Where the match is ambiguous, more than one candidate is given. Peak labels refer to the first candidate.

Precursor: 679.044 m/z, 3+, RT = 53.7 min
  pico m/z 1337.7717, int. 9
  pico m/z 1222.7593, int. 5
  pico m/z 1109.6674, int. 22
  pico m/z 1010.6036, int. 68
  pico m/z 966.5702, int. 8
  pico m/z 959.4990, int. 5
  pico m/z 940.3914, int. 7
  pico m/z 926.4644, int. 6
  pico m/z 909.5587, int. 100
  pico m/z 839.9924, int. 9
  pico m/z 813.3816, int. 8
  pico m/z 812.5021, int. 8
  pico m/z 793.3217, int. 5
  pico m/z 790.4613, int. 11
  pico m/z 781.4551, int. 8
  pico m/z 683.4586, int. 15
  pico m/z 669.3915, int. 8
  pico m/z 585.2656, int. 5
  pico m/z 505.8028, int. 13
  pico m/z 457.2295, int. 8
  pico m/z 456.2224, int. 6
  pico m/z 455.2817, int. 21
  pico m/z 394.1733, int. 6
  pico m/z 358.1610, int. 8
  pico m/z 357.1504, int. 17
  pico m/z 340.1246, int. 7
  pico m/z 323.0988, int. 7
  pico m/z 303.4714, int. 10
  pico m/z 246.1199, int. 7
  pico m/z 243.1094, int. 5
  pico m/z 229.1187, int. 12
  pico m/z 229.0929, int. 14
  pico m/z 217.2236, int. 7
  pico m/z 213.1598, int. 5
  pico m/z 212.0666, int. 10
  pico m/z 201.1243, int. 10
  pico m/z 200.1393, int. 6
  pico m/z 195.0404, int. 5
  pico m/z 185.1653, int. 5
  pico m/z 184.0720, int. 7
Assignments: internal-LV-CO = 185.1653, internal-VT = 201.1243, b2-NH3 = 212.0666, internal-LV = 213.1598, b2 = 229.0929, internal-VE = 229.1187, internal-NQ = 243.1094, b3-NH3 = 340.1246, b3 = 357.1504, internal-EID = 358.1610, y8²⁺ = 455.2817, b4 = 456.2224, internal-VEID = 457.2295, y9²⁺ = 505.8028, b5 = 585.2656, y12²⁺ = 669.3915, y6 = 683.4586, y14-H2O²⁺ = 781.4551, y14²⁺ = 790.4613, y7 = 812.5021, b7 = 813.3816, y15²⁺ = 839.9924, y8 = 909.5587, b8 = 926.4644, y9 = 1010.6036, y10 = 1109.6674, y11 = 1222.7593, y12 = 1337.7717
Assignment: NNQVEIDLVTPEGLRPLK (99%)
Modifications: none
Chemical formula: C89H151N25O29
Share of listed intensity explained: 84%
Cleavages seen: 11 of 17
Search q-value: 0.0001
From protein: DNA damage-binding protein 1 (pic, Q9XYZ5)
Location: 36-53
Taxon: Drosophila melanogaster
Measured neutral mass: 2034.110 Da
Order not shown by the fragments: G13-K18

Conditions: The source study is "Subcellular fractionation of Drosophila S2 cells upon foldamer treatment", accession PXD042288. This sample is of Drosophila melanogaster origin. Experimental condition: material: cultured cells; medium: Schneider's Drosophila medium; time: 48 h. The enzyme used for digestion was trypsin. MS instrument: Q Exactive HF | fragmentation: HCD.